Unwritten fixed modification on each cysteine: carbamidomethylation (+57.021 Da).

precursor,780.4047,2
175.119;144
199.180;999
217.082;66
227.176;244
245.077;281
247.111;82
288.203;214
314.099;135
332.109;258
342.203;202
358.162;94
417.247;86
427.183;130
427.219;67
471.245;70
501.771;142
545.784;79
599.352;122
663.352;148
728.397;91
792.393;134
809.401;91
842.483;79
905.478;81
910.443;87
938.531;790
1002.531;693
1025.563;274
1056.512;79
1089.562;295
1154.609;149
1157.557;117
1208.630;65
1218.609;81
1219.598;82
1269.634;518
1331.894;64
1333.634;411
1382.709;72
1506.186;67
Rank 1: IIDESPLEM[+15.9949]VEIR
Confidence: almost certain
Mods: oxidation on M9
Matched intensity: 87%
Bond coverage: 10 of 12
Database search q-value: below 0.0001
Taxon: Prevotella intermedia
Precursor neutral mass: 1558.795 Da
Peak identities: y1 at 175.119; a2 at 199.180; internal-ES at 217.082; b2 at 227.176; internal-DE at 245.077; internal-M[+15.9949]V at 247.111; y2 at 288.203; internal-DES-H2O at 314.099; internal-DES at 332.109; b3 at 342.203; internal-IDE at 358.162; y3 at 417.247; internal-ESPL at 427.219; b4 at 471.245; y8^2+ at 501.771; y5-CH4SO at 599.352; y5 at 663.352; y6-CH4SO at 728.397; y6 at 792.393; y7 at 905.478; y8-CH4SO at 938.531; y8 at 1002.531; y9-CH4SO at 1025.563; y9 at 1089.562; y10-CH4SO at 1154.609; y10 at 1218.609; y11-CH4SO at 1269.634; y11 at 1333.634

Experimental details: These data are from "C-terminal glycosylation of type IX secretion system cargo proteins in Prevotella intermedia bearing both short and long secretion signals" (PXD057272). Organism(s): Prevotella intermedia ATCC 25611 = DSM 20706. Digestion was done with trypsin. The mass spectrometer was Orbitrap Fusion Lumos.